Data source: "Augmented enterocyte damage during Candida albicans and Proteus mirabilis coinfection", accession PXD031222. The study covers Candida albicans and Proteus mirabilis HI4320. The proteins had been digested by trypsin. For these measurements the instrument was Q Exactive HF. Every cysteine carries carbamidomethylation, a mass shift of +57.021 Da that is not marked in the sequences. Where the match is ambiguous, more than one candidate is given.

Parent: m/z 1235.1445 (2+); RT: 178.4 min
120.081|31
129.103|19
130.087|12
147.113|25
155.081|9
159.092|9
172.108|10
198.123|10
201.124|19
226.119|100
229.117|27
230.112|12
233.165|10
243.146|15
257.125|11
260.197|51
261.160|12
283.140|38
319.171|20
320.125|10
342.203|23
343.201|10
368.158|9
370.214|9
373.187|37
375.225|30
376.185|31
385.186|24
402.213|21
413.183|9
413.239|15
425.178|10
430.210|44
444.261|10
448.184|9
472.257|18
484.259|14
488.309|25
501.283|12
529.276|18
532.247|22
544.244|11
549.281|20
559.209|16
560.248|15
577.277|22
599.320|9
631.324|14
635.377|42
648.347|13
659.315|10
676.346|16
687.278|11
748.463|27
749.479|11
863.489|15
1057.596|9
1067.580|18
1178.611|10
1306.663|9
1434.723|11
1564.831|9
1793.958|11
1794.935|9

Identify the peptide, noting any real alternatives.
FGPQFVTQLQQQGFDIFLDLK (99%)

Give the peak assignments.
{"Imm-F": 120.081, "y1-H2O": 129.103, "y1-NH3": 130.087, "y1": 147.113, "y2": 260.197, "internal-GPQ": 283.140, "internal-GFD": 320.125, "internal-LDL": 342.203, "internal-TQL": 343.201, "internal-PQF": 373.187, "y3": 375.225, "internal-FDI": 376.185, "internal-QQQ": 385.186, "a4": 402.213, "b4-NH3": 413.183, "b4": 430.210, "internal-QGFD": 448.184, "internal-PQFV": 472.257, "y4": 488.309, "a5": 549.281, "b5-NH3": 560.248, "b5": 577.277, "y5": 635.377, "b6-NH3": 659.315, "b6": 676.346, "y6": 748.463, "y7": 863.489, "y9": 1067.580, "y10-NH3": 1178.611, "y11-NH3": 1306.663, "y12-NH3": 1434.723, "y13": 1564.831, "y15": 1793.958}

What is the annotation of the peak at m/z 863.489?
m/z 863.489 is labelled y7, which refers to the last 7 residues (DIFLDLK), charge 1+.

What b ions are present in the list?
b4, b5 and b6.

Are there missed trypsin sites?
Missed cleavages: none.